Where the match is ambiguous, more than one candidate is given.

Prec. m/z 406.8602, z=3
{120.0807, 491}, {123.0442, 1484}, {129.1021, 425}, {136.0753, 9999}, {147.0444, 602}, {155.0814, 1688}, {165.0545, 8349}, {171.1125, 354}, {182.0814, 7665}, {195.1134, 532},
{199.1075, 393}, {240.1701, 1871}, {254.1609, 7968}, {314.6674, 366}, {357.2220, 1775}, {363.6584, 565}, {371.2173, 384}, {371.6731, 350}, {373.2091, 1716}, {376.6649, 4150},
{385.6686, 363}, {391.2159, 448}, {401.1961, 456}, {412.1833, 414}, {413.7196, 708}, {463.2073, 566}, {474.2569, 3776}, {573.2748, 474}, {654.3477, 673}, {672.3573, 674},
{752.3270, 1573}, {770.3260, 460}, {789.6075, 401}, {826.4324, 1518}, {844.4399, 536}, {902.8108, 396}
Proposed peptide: RPHT[Phospho]PTPGIY (highly likely, 95%)
Explained intensity: 67%; Bonds covered: 4 of 9; Protein match: Transformer-2 protein homolog beta (TRA2B, P62995); Position in protein: 198-207; Protein's organism: Homo sapiens; Observed mass: 1217.559 Da
Fragment annotation:
imm(Y)	136.0753
internal PG	155.0814
internal GI	171.1125
y1	182.0814
internal PT	199.1075
b2	254.1609
b3-18	373.2091
b6-18^2	376.6649
b6^2	385.6686
b3	391.2159
b8-98^2	413.7196
b4-98	474.2569
b6-98	672.3573
b6-18	752.3270
b6	770.3260
b8-98	826.4324

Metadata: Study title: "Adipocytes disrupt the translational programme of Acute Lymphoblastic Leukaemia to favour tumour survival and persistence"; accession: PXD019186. organism=Homo sapiens. Conditions of this sample: strain: Nalm-6; material: leukaemia cells isolated from co-culture; health: acute lymphoblastic leukaemia; medium: RPMI 1640 with 10% FBS; extract: phosphopeptides (TiO2 enrichment). For digestion, trypsin was used. The spectra were recorded on Q Exactive.